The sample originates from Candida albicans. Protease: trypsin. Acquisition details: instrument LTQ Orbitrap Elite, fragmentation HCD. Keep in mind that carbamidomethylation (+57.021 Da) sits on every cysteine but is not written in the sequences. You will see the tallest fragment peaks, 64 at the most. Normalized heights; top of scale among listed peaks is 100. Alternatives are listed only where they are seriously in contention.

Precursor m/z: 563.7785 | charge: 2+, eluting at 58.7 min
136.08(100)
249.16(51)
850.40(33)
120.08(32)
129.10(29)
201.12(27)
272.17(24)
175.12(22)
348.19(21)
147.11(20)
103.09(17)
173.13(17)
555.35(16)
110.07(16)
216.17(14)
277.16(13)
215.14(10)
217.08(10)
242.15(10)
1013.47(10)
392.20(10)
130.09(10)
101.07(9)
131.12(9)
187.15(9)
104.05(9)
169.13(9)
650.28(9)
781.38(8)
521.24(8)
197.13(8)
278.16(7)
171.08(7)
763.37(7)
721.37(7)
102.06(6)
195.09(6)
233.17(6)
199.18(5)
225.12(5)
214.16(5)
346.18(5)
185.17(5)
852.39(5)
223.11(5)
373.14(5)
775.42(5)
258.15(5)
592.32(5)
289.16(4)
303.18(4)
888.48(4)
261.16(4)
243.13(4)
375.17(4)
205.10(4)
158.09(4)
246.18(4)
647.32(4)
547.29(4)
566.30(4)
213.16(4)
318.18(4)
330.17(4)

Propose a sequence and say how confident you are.
IYSLEENMK (confidence 99%)

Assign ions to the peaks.
147.11 y_1+, 278.16 y_2+, 392.20 y_3+, 521.24 y_4+, 650.28 y_5+, 763.37 y_6+, 850.40 y_7+, 1013.47 y_8+, 277.16 b_2+, 129.10 y_1-H2O+, 130.09 y_1-NH3+, 375.17 y_3-NH3+, 346.18 b_3-H2O+, 249.16 a_2+, 330.17 internal SLE, 373.14 internal EEN, 102.06 Imm-E, 104.05 Imm-M, 136.08 Imm-Y

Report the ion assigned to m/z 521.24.
m/z 521.24 is due to y_4+, that is, the last 4 residues (ENMK), charge 1+.

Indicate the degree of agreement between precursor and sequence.
Theoretical m/z 563.7761; mass error +4.3 ppm.